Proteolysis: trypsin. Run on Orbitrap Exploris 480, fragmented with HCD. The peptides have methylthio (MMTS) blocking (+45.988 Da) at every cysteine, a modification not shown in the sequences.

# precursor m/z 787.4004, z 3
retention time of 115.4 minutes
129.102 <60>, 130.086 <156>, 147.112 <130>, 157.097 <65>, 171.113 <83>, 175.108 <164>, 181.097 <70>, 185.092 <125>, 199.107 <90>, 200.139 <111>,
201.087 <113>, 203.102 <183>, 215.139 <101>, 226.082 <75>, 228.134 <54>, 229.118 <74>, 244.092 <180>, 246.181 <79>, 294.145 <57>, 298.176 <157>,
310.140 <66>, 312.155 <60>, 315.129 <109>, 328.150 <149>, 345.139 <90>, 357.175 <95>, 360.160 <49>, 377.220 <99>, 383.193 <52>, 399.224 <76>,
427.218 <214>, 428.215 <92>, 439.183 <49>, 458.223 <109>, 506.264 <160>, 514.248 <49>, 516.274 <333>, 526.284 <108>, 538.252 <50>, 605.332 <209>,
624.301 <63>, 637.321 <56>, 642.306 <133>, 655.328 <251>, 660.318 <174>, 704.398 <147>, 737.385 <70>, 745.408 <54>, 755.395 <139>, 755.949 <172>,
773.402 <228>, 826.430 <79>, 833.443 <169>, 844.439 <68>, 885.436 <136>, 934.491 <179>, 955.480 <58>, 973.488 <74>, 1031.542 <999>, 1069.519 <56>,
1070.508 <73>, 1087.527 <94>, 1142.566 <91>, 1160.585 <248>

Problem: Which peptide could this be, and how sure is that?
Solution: TTLTDQIAENIEPTEVVEMVK
Probability: 0.99

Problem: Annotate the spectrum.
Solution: 147.112 [y1], 246.181 [y2], 377.220 [y3], 506.264 [y4], 605.332 [y5], 704.398 [y6], 833.443 [y7], 934.491 [y8], 1031.542 [y9], 516.274 [y9 2+], 1160.585 [y10], 203.102 [b2], 660.318 [b6], 773.402 [b7], 844.439 [b8], 973.488 [b9], 1087.527 [b10], 129.102 [y1-H2O], 130.086 [y1-NH3], 1142.566 [y10-H2O], 185.092 [b2-H2O], 298.176 [b3-H2O], 399.224 [b4-H2O], 514.248 [b5-H2O], 642.306 [b6-H2O], 755.395 [b7-H2O], 826.430 [b8-H2O], 955.480 [b9-H2O], 1069.519 [b10-H2O], 1070.508 [b10-NH3], 175.108 [a2], 745.408 [a7], 171.113 [int. PT-CO], 181.097 [int. PT-H2O], 199.107 [int. PT], 200.139 [int. NI-CO], 201.087 [int. AE], 215.139 [int. TL], 228.134 [int. NI], 229.118 [int. EV], 244.092 [int. DQ], 310.140 [int. EPT-H2O], 315.129 [int. AEN], 328.150 [int. EPT], 345.139 [int. TDQ], 357.175 [int. DQI], 360.160 [int. VEM], 427.218 [int. PTEV], 428.215 [int. DQIA], 458.223 [int. LTDQ], 526.284 [int. PTEVV], 655.328 [int. PTEVVE]

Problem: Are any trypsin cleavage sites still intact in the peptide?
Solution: No missed cleavages.

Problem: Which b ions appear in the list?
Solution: b2, b6, b7, b8, b9 and b10.

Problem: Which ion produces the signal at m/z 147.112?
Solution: At m/z 147.112 the ion is y1, which denotes the last residue (K), charge 1+.

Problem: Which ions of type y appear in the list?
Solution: y1, y2, y3, y4, y5, y6, y7, y8, y9 and y10.